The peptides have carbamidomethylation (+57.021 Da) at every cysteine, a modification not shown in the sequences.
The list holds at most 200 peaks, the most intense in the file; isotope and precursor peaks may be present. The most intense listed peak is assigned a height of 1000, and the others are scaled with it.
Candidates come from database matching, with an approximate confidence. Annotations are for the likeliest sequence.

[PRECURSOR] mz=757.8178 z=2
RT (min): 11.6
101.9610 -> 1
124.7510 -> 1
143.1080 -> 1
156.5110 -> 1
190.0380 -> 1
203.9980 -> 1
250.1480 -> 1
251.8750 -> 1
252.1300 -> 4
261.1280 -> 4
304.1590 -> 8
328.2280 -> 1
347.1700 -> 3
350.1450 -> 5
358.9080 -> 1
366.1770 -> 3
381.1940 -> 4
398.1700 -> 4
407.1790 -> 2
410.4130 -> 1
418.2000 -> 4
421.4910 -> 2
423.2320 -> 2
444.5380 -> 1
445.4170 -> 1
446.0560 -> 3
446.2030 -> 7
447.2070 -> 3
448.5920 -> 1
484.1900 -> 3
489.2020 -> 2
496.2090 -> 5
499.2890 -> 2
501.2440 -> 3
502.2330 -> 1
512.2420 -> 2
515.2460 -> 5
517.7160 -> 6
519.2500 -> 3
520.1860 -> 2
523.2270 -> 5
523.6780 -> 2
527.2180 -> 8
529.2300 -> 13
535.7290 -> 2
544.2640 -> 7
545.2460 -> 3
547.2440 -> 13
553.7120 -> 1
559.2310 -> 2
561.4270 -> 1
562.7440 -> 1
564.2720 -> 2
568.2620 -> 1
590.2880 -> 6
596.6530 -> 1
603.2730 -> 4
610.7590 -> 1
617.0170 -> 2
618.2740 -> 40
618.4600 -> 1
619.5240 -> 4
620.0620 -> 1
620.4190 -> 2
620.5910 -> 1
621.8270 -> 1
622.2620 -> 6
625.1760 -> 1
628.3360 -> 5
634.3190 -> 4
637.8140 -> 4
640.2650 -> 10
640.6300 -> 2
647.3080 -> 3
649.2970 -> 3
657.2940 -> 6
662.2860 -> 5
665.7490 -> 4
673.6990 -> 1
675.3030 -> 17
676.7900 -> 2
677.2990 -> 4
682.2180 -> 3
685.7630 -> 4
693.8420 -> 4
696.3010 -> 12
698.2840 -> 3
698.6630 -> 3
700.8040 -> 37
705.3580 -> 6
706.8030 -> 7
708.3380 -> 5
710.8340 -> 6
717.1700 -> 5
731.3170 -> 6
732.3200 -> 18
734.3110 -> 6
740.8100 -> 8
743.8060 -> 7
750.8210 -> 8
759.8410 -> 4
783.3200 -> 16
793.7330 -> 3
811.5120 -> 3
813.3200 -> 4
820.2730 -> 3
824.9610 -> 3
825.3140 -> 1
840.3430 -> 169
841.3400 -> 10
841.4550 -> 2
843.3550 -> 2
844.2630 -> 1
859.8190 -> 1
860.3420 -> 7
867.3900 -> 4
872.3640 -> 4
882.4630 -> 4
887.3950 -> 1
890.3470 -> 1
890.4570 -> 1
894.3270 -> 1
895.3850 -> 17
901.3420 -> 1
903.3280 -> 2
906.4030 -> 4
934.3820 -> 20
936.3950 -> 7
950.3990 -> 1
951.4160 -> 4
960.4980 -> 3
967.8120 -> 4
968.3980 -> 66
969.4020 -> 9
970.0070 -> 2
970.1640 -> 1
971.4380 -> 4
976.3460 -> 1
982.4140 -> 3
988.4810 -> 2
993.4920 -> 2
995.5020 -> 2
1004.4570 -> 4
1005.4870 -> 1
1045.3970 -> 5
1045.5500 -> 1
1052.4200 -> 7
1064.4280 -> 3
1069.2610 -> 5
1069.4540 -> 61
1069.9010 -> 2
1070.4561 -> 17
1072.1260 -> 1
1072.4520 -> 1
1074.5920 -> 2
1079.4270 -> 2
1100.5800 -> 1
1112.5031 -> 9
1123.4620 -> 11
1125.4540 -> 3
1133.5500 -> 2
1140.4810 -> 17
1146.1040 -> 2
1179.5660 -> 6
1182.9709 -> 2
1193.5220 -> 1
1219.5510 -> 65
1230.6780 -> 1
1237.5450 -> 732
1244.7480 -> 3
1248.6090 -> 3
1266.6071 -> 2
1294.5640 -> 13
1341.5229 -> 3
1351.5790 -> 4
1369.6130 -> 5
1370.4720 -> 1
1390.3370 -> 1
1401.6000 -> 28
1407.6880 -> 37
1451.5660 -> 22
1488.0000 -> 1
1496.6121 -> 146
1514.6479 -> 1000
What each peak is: {"304.1590": "y(2) +ER", "783.3200": "y(6)", "840.3430": "y(7) +G", "968.3980": "y(8) +Q", "1069.4540": "y(9) +T", "1140.4810": "y(10) +A", "1237.5450": "y(11) +P", "700.8040": "y(12)(2+) +Y", "446.2030": "b(5)", "547.2440": "b(6) +T", "675.3030": "b(7) +Q", "732.3200": "b(8) +G", "895.3850": "b(9) +Y", "982.4140": "b(10) +S", "950.3990": "y(8)-18", "1052.4200": "y(9)-17", "1123.4620": "y(10)-17", "610.7590": "y(11)-17(2+)", "529.2300": "b(6)-18", "657.2940": "b(7)-18", "1079.4270": "b(11)-17", "519.2500": "a(6)", "647.3080": "a(7)", "867.3900": "a(9)", "447.2070": "b(5) M+1", "841.3400": "y(7) M+1", "969.4020": "y(8) M+1", "1070.4561": "y(9) M+1"}
Interpretation: GGYPATQGYSNDER
Confidence: 99%
Modifications: none | Intensity explained: 41% | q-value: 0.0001 | Source protein: Amino acid permease/ SLC12A domain-containing protein (PDIGIT_LOCUS2117, A0A9W4XET0) | Position in protein: 9-22

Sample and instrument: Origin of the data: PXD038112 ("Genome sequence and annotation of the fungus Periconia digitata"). The sample was prepared from Periconia digitata. Proteomic data were generated to support genome annotation of the fungus Periconia digitata, grown in several liquid media. Mycelium proteins were extracted sequentially with different buffers and analysed by LC-MS/MS. Recorded for this sample: strain: Y3 (CNCM I-4278); material: mycelium. Enzymatic digestion was performed using trypsin. The experiment used timsTOF Pro as its mass spectrometer.